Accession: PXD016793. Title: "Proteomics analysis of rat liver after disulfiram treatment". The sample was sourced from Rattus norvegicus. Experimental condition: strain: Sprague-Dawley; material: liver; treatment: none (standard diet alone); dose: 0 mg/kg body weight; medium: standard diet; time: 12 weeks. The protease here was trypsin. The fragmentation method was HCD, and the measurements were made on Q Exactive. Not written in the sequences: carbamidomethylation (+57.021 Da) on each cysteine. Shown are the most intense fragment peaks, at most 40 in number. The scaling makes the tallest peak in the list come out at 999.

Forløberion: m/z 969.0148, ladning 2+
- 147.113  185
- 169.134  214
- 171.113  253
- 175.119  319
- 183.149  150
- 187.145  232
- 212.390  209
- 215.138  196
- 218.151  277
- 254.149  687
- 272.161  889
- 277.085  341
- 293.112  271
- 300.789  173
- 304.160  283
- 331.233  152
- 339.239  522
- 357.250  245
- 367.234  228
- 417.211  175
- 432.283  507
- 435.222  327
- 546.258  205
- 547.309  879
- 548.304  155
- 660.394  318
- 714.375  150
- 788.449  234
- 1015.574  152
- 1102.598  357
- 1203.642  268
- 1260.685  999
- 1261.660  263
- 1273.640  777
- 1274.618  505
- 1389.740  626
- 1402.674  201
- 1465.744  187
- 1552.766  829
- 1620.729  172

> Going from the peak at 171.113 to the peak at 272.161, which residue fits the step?
Difference 101.048, in line with threonine (T) (residue mass 101.048).

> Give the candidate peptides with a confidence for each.
IGTIYEGTSNIQLN[Deamidated]TIAK 0.99

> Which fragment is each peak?
  147.113 y1
  218.151 y2
  331.233 y3
  432.283 y4
  547.309 y5
  660.394 y6
  788.449 y7
  1015.574 y9
  1102.598 y10
  1203.642 y11
  1260.685 y12
  1389.740 y13
  1552.766 y14
  171.113 b2
  272.161 b3
  548.304 b5
  254.149 b3-H2O
  367.234 b4-H2O
  187.145 TI-CO internal
  215.138 TI internal
  293.112 YE internal
  435.222 GTIY internal

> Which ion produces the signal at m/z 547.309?
The ion observed at m/z 547.309 is y5. It represents the last 5 residues (NTIAK), charge 1+.

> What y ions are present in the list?
y1, y2, y3, y4, y5, y6, y7, y9, y10, y11, y12, y13 and y14.

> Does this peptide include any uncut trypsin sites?
None present.